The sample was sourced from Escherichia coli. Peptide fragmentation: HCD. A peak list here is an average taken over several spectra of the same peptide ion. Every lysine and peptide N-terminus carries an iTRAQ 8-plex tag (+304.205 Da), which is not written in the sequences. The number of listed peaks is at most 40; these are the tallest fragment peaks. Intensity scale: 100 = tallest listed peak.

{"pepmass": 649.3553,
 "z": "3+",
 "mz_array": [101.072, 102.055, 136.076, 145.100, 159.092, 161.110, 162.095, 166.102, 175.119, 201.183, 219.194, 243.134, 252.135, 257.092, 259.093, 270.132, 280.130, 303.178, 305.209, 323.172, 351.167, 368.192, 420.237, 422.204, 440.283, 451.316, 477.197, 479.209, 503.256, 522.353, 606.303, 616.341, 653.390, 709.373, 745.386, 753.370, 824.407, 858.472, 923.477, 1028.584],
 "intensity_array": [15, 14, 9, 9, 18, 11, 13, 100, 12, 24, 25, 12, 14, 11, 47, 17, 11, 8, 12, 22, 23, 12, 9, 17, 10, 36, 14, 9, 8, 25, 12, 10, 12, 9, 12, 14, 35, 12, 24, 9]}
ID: DEGFAVLEQMAK
Confidence: 99%
Modifications: only the fixed ones
Chemical formula: C72[13C]14H140N20[15N]2O26S
Calculated mass: 1945.0440 Da
Explained intensity: 29%
Backbone bonds with an ion: 8 of 11
Protein: Cellulose synthase operon protein C (bcsC, P37650)
Protein positions: 198-209
Order not fixed by the main ion series: E2-G3, L7-Q9
Peak identities:
y(1)+ 451.316
y(2)+ 522.353
y(3)+ 653.390
b(1)+ 420.237
b(3)+ 606.303
b(4)+ 753.370
b(5)+ 824.407
b(6)+ 923.477
immonium Q 101.072
immonium E 102.055
cleaved tag 305.209